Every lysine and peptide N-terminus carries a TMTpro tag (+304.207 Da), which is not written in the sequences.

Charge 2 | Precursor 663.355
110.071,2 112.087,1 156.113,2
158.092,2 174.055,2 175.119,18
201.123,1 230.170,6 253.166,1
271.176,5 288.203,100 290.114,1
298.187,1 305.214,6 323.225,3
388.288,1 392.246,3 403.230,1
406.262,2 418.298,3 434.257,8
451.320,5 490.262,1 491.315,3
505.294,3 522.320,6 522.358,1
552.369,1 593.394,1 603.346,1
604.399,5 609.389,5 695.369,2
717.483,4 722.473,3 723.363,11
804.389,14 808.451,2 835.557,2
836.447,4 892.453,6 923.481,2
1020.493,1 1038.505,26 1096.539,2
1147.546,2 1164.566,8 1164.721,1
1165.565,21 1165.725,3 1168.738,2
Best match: EAW[Dioxidation]ISDIR
Match confidence: 0.90
Runners-up: nothing close
Mods: dioxidation on W3
Elemental formula: C52[13C]7H93N13[15N]2O19
Share of listed intensity explained: 69%
Bond coverage: 7 of 7
Observed mass: 1324.695 Da
Identified fragments:
110.071,2(unassigned) 112.087,1(imm R-17) 156.113,2(unassigned)
158.092,2(y1-17) 174.055,2(unassigned) 175.119,18(y1)
201.123,1(int. IS) 230.170,6(unassigned) 253.166,1(unassigned)
271.176,5(y2-17) 288.203,100(y2) 290.114,1(int. AW[Dioxidation])
298.187,1(unassigned) 305.214,6(intact tag) 323.225,3(unassigned)
388.288,1(unassigned) 392.246,3(unassigned) 403.230,1(y3)
406.262,2(a1) 418.298,3(unassigned) 434.257,8(b1)
451.320,5(unassigned) 490.262,1(y4) 491.315,3(unassigned)
505.294,3(b2) 522.320,6(unassigned) 522.358,1(unassigned)
552.369,1(unassigned) 593.394,1(unassigned) 603.346,1(y5)
604.399,5(unassigned) 609.389,5(unassigned) 695.369,2(a3)
717.483,4(unassigned) 722.473,3(unassigned) 723.363,11(b3)
804.389,14(y6-17) 808.451,2(a4) 835.557,2(unassigned)
836.447,4(b4) 892.453,6(y7) 923.481,2(b5)
1020.493,1(b6-18) 1038.505,26(b6) 1096.539,2(unassigned)
1147.546,2(unassigned) 1164.566,8(unassigned) 1164.721,1(unassigned)
1165.565,21(unassigned) 1165.725,3(unassigned) 1168.738,2(unassigned)

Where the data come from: Sample: Mus musculus. Experimental condition: strain: C57BL/6J; genotype: wild type; mixed in run: ages 6, 15, 24 and 30 months. The protease used was trypsin. Note that the instrument was Orbitrap Fusion Lumos.